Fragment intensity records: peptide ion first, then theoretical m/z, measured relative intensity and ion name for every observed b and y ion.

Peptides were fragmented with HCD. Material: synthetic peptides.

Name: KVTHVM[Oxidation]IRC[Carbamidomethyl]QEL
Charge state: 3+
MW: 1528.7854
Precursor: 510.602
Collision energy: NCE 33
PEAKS
132.102 : 9999 [y1]
228.171 : 590 [b2]
233.642 : 1128 [b4++]
261.145 : 279 [y2]
283.176 : 917 [b5++]
329.218 : 428 [b3]
356.694 : 860 [b6++]
389.203 : 122 [y3]
466.277 : 4048 [b4]
491.287 : 491 [b8++]
532.765 : 157 [y8++]
565.346 : 548 [b5]
571.302 : 1473 [b9++]
601.294 : 1456 [y9++]
635.331 : 2782 [b10++]
651.818 : 1607 [y10++]
699.853 : 3306 [b11++]
701.352 : 1992 [y11++]
705.335 : 1086 [y5]
712.381 : 194 [b6]
818.419 : 1009 [y6]
965.454 : 1144 [y7]
1064.523 : 440 [y8]

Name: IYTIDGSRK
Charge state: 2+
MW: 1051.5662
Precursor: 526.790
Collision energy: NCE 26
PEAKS
147.113 : 197 [y1]
277.155 : 3996 [b2]
281.651 : 44 [y5++]
303.214 : 72 [y2]
338.193 : 204 [y6++]
378.202 : 2029 [b3]
388.717 : 3613 [y7++]
390.246 : 116 [y3]
447.267 : 2505 [y4]
453.738 : 166 [b8++]
470.248 : 3820 [y8++]
491.286 : 95 [b4]
562.294 : 3886 [y5]
606.313 : 365 [b5]
675.378 : 3025 [y6]
776.426 : 9999 [y7]
906.468 : 165 [b8]
939.489 : 1533 [y8]

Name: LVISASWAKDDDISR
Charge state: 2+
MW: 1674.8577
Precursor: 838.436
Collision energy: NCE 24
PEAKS
175.119 : 804 [y1]
213.160 : 2922 [b2]
262.151 : 394 [y2]
326.244 : 956 [b3]
375.235 : 3361 [y3]
413.276 : 599 [b4]
484.313 : 717 [b5]
490.262 : 1598 [y4]
571.345 : 767 [b6]
596.783 : 1127 [y10++]
605.289 : 1919 [y5]
632.302 : 1385 [y11++]
675.818 : 4924 [y12++]
720.316 : 2527 [y6]
732.360 : 9999 [y13++]
757.424 : 253 [b7]
781.894 : 1523 [y14++]
828.461 : 593 [b8]
848.411 : 3752 [y7]
919.448 : 4807 [y8]
956.556 : 223 [b9]
1071.583 : 1427 [b10]
1105.527 : 3000 [y9]
1186.610 : 1361 [b11]
1192.559 : 3972 [y10]
1263.596 : 1523 [y11]
1301.637 : 2066 [b12]
1350.628 : 2488 [y12]
1463.713 : 792 [y13]

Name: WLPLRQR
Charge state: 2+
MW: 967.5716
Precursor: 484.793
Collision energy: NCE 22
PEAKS
175.119 : 1328 [y1]
300.171 : 2124 [b2]
335.211 : 9999 [y5++]
391.753 : 535 [y6++]
669.415 : 5082 [y5]
794.467 : 1288 [b6]